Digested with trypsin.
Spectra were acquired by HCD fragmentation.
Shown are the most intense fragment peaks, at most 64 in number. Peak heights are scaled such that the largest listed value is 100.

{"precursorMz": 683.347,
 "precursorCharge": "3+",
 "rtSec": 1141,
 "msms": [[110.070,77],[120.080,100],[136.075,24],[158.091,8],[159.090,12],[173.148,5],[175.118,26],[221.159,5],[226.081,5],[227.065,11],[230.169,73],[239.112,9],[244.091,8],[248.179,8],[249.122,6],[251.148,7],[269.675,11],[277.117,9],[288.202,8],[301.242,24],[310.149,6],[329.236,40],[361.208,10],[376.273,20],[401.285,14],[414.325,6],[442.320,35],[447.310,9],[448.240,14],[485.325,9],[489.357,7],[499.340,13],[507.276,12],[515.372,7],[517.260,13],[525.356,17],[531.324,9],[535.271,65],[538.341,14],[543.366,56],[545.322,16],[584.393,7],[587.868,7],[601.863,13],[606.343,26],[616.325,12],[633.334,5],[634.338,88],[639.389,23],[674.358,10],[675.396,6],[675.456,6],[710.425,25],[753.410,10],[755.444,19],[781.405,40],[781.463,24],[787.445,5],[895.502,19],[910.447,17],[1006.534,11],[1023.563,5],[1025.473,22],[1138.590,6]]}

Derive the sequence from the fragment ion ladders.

The precursor sits at m/z 683.347 with charge 3+, so the neutral mass is 2047.019 Da.

y series, C-terminal end first, starting from the mass of water plus a proton (19.018):
y1 175.118: +156.100 = R
y2 288.202: +113.084 = L/I
y3 401.285: +113.083 = L/I
y4 538.341: +137.056 = H
y5 639.389: +101.048 = T
y6 710.425: +71.036 = A
y7 781.463: +71.038 = A
y8 895.502: +114.039 = N
y9 1023.563: +128.061 = Q
y10 1138.590: +115.027 = D
MH+ - last y ion: 909.44 = a gap, not read here

The b ions, taken from the N-terminus, build up from a proton (1.007):
b1 361.208: +360.201 = M with the terminal +229.16
b2 448.240: +87.032 = S
b3 535.271: +87.031 = S
b4 634.338: +99.067 = V
b5 781.405: +147.067 = F
b6 910.447: +129.042 = E
b7 1025.473: +115.026 = D

Match: [+229.1629]-MSSVFEDQNAATHLIR, calculated mass 2047.036 Da. The steps do not tell L from I, so the letters chosen there are not shown by the ladders.

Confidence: 0.99
Ions assigned:
120.080 imm. F
634.338 b4
110.070 imm. H
230.169 tag ion
535.271 b3
781.405 b5
606.343 a4
175.118 y1
710.425 y6
781.463 y7
639.389 y5
1025.473 b7
895.502 y8
910.447 b6
538.341 y4
448.240 b2
401.285 y3
517.260 b3-H2O
616.325 b4-H2O
507.276 a3
269.675 y4^2
1006.534 y9-NH3
753.410 a5
361.208 b1
239.112 int. TH
277.117 int. FE
158.091 y1-NH3
244.091 int. DQ
288.202 y2
251.148 int. HL
310.149 int. ATH
1138.590 y10
249.122 int. FE-CO
1023.563 y9